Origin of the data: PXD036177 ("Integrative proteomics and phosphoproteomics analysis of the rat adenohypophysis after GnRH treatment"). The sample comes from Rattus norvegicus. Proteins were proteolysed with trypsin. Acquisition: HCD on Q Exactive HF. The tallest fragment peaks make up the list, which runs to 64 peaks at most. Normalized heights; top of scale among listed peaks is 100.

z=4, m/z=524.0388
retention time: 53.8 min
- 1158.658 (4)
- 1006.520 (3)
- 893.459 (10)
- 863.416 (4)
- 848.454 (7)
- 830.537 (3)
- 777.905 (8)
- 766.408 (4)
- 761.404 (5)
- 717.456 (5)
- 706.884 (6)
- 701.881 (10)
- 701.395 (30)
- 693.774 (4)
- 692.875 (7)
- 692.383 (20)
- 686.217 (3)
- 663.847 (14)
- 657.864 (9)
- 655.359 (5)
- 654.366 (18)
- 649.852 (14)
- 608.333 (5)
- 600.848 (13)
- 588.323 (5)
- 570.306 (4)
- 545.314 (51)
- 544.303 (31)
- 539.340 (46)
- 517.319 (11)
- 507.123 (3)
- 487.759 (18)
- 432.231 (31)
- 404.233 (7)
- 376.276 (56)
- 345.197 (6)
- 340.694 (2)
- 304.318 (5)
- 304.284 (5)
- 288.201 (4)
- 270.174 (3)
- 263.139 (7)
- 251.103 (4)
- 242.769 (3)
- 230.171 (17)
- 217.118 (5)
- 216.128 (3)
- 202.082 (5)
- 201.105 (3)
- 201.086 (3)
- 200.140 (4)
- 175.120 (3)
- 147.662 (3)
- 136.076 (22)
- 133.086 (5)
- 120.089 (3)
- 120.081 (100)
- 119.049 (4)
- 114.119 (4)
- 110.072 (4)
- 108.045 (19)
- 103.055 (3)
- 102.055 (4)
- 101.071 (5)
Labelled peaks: imm F = 120.08, y1 = 376.28, b3 = 545.31, y2 = 539.34, b2 = 432.23, y7^2+ = 544.30, imm Y = 136.08, b4 = 692.38, y6^2+ = 487.76, intact tag = 230.17, y8^2+ = 600.85, a3 = 517.32, b6 = 893.46, y9^2+ = 657.86, y10-17^2+ = 692.88, a2 = 404.23, b1 = 345.20, b5-18 = 761.40, internal-SN = 202.08, imm Q = 101.07, internal-LD(na) = 251.10, y11-17^2+ = 766.41, y2^2+ = 270.17
Match: (tmt)-DSIFSNLIGQLDYK(tmt) and a sodium ion in place of a proton (+21.982 Da), position not fixed by the fragments
Certainty: probable, 90%
Source protein: Trifunctional enzyme subunit alpha, mitochondrial (Hadha, Q64428); Residues: 423-436